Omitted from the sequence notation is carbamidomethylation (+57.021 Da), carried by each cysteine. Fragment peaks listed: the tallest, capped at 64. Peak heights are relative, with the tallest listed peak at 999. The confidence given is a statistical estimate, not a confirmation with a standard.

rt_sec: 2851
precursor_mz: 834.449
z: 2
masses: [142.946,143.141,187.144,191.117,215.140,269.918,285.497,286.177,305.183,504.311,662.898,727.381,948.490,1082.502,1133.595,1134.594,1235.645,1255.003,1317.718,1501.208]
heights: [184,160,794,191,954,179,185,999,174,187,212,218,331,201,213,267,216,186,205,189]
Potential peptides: {"TLAFTSVDLTN(+0.98)KATGK": "good"}
Mods: deamidation on N11; Formula: C73H122N18O26; Matched intensity: 66%; Bond coverage: 7 of 15; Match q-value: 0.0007; Taxon: Homo sapiens; Precursor neutral mass: 1666.883 Da; Order not shown by the fragments: T1-L2, S6-L9, T10-N11, K12-A13, T14-K16
Fragment assignments:
305.183	y3
504.311	y5
1134.594	y11
1235.645	y12
727.381	y14^2
215.140	b2
286.177	b3
948.490	b9
187.144	a2

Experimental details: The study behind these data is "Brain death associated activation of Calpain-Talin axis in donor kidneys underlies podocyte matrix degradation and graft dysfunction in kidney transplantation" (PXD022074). Sample from Homo sapiens. Sample conditions: run type: fraction series; material: kidney cortex biopsy, pooled; fraction: gel slice 22. Enzyme used for proteolysis: trypsin. Spectra were acquired on Q Exactive HF.